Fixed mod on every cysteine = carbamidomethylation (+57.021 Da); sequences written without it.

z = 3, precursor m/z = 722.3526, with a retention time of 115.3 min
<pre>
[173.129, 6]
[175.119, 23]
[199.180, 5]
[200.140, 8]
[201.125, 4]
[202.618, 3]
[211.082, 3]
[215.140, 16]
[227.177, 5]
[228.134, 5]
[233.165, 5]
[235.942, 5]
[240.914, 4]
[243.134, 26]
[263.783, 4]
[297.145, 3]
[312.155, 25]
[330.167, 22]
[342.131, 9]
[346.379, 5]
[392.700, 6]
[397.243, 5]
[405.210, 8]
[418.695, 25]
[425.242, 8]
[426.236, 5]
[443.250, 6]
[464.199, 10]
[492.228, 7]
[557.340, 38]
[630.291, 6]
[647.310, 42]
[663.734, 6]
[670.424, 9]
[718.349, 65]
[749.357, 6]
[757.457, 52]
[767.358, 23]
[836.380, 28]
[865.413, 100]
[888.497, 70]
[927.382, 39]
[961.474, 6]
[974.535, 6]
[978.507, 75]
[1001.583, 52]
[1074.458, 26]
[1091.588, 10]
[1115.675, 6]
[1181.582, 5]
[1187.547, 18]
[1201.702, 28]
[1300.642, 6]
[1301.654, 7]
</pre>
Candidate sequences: {"VPEDPTQCFLLFANQTER": 0.99}
Calculated mass: 2164.0259 Da
Mass error: +4.6 ppm
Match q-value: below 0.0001
Protein match: NADH-cytochrome b5 reductase 1 (Cyb5r1, Q9DB73)
Species: Mus musculus
Order not shown by the fragments: V1-Q7, N14-Q15, T16-E17
Fragment annotation:
y1 175.119
int LL-CO 199.180
int LL 227.177
int PED 342.131
y3 405.210
y5-NH3 630.291
y5 647.310
y6 718.349
b7-H2O 749.357
b7 767.358
y7 865.413
b8 927.382
y8-NH3 961.474
y8 978.507
b9 1074.458
y9 1091.588
b10 1187.547
b11 1300.642
b11 M+1 1301.654
Apparently also in the isolation window: IESILMSLPLTAR/2 at m/z 722.42, with b2 243.134, b3 330.167, b4 443.250, y5 557.340, y6 670.424, y7 757.457, y8 888.497, y9 1001.583, y11 1201.702

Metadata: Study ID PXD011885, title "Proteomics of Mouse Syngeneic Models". organism=Mus musculus. Proteolysis: trypsin. Which instrument and fragmentation? Q Exactive and HCD.